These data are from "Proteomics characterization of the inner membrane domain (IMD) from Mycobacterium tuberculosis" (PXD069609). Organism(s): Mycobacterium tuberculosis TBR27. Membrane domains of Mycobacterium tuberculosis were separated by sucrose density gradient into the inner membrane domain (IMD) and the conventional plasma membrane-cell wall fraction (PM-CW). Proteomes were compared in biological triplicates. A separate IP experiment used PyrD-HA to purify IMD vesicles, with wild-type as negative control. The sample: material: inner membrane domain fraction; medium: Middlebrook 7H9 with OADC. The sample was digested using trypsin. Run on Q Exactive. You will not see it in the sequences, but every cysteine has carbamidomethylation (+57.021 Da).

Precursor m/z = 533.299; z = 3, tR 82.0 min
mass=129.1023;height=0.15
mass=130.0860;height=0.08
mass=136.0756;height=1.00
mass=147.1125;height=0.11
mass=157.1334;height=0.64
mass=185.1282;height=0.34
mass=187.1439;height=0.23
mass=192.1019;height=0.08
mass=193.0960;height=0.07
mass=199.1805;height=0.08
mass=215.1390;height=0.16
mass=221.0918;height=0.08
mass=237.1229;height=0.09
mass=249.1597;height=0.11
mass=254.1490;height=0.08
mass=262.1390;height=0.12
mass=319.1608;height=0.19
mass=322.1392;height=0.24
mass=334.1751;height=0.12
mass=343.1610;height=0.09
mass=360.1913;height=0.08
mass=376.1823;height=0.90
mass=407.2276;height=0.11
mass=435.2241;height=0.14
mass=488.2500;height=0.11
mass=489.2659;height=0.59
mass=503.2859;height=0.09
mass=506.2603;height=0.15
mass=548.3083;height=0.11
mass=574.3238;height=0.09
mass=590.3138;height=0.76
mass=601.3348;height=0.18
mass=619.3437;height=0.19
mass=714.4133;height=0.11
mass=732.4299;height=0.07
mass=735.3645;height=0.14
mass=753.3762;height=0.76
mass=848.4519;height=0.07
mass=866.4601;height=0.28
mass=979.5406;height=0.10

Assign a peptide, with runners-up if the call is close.
* ALLTGYLLYTLGGDK - 0.99

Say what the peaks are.
129.1023 is y1-H2O+; 130.0860 is y1-NH3+; 136.0756 is immonium Y; 147.1125 is y1+; 157.1334 is a2+; 185.1282 is b2+; 187.1439 is LT-CO internal; 193.0960 is GY-CO internal; 215.1390 is LT internal; 221.0918 is GY internal; 262.1390 is y2+; 319.1608 is y3+; 322.1392 is TGY internal; 334.1751 is GYL internal; 343.1610 is LGGD internal; 376.1823 is y4+; 435.2241 is LTGY internal; 489.2659 is y5+; 590.3138 is y6+; 601.3348 is b6-H2O+; 619.3437 is b6+; 714.4133 is b7-H2O+; 732.4299 is b7+; 735.3645 is y7-H2O+; 753.3762 is y7+; 848.4519 is y8-H2O+; 866.4601 is y8+; 979.5406 is y9+

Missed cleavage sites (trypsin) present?
Count: 0.

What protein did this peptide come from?
Alpha/beta hydrolase (CAB90_03865, A0A2I7WCQ0), residues 230 to 244; it is shared, with other genes numbering 4.